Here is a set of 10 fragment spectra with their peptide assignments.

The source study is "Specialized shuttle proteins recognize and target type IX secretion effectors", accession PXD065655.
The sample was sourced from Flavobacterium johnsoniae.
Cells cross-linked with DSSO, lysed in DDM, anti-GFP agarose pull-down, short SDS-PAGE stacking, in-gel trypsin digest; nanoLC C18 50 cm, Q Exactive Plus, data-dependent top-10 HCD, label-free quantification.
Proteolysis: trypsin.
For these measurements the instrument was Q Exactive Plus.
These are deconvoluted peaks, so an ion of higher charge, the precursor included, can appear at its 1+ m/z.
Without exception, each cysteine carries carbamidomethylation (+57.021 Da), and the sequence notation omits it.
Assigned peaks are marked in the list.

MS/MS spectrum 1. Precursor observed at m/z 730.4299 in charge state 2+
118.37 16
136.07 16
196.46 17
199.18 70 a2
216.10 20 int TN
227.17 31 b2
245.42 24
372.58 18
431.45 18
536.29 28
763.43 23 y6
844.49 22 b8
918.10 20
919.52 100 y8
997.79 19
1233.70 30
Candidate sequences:
1. LITNVGVFQLIDK (highly likely)

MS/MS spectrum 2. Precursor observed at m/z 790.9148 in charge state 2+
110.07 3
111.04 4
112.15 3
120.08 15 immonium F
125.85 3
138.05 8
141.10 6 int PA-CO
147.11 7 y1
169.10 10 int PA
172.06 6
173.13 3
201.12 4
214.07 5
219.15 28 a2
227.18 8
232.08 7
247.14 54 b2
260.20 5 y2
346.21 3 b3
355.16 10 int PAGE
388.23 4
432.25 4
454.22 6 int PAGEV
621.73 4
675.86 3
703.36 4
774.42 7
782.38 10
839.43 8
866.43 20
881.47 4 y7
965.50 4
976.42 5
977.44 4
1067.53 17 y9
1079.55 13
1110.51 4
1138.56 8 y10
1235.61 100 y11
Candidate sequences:
1. VFVPAGEVYTEEIK (almost certain)

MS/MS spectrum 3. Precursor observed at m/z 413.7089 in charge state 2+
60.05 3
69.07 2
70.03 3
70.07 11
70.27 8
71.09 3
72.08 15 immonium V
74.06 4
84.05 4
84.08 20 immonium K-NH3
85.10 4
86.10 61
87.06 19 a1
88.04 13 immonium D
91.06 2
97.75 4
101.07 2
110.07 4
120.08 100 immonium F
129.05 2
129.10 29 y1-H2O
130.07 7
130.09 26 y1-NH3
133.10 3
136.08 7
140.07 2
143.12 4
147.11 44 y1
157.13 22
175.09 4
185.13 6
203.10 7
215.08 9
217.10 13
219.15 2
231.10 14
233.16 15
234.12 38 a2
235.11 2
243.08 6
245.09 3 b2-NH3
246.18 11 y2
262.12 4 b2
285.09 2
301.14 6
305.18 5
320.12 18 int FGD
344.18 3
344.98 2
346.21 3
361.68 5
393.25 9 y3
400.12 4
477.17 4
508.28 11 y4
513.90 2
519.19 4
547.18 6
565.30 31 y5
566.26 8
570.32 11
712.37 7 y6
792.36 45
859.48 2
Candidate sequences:
1. NFGDFVK (almost certain)

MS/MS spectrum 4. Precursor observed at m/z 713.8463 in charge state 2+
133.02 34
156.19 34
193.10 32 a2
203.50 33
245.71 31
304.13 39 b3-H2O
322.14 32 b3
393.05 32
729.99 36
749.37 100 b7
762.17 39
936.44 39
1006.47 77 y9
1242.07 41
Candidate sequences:
1. GYTVAWATDVSEK (highly likely)

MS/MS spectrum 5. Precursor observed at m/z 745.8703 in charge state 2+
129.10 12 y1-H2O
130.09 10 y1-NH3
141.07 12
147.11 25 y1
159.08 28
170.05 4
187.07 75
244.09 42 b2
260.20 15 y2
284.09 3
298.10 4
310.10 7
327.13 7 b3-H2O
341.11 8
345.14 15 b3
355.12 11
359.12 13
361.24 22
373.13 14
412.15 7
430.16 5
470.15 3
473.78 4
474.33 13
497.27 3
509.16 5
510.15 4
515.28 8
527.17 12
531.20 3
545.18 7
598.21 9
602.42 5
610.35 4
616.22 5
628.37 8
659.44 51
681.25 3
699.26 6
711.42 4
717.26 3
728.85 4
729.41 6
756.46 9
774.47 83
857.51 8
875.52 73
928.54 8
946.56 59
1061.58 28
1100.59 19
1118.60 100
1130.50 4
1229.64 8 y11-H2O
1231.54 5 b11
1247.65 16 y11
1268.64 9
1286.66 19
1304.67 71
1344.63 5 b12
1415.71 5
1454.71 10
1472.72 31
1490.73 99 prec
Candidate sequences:
1. ENTSNLSEDQLIK (highly likely)

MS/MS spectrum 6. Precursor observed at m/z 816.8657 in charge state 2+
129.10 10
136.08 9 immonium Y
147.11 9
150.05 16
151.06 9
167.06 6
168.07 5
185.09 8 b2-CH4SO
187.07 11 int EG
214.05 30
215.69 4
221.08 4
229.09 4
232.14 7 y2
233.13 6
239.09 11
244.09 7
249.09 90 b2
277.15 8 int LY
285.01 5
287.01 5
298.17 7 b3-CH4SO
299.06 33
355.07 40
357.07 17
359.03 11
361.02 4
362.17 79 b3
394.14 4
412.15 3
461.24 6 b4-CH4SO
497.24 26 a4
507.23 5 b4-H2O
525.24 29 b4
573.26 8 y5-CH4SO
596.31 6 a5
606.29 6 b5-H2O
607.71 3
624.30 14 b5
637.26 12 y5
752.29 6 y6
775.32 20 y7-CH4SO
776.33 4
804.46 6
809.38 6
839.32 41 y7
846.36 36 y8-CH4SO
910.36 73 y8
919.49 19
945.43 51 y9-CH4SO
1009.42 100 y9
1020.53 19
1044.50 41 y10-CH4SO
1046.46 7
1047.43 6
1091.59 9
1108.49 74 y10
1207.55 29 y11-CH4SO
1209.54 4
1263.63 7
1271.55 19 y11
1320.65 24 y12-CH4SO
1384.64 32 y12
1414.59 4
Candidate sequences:
1. TM[+15.9949]LYVVASDEM[+15.9949]EGR (almost certain)

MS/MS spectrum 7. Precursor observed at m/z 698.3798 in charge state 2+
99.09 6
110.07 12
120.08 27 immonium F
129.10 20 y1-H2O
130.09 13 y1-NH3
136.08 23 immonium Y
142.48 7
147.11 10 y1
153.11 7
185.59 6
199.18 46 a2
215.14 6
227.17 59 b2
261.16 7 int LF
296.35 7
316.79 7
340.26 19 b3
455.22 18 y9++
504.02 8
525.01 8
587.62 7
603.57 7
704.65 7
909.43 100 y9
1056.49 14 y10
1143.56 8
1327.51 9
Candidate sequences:
1. LILFPGSGAETYK (highly likely)

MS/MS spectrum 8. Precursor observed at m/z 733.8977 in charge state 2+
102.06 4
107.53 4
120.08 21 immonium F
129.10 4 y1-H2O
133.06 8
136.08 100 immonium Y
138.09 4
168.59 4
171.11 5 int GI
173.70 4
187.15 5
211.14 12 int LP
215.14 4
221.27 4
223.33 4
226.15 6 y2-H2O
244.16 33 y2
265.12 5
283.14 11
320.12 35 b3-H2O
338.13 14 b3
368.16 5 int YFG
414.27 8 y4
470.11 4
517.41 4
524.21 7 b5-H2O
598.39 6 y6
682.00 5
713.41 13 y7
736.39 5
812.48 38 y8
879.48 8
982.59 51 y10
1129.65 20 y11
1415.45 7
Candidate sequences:
1. SSYFGIVDLAGLPK (almost certain)

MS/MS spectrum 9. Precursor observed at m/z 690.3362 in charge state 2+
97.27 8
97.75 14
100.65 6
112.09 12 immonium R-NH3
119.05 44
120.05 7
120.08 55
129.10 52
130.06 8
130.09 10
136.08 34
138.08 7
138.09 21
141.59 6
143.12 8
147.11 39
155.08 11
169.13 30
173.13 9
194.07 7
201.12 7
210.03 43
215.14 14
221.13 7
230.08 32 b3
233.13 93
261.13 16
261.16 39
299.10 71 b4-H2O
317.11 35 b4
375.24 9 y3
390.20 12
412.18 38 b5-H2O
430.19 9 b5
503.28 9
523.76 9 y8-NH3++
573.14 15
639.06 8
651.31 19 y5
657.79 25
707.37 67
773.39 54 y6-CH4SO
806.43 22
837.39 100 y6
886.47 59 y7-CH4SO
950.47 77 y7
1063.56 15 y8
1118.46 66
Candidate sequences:
1. DGGSIIWM[+15.9949]ETVR (almost certain)

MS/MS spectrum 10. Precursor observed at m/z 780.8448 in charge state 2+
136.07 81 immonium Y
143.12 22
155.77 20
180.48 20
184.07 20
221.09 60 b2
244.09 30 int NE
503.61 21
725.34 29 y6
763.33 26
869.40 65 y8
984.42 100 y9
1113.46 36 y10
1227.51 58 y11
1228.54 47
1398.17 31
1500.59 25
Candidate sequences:
1. YGINEDGSSDNYVK (highly likely)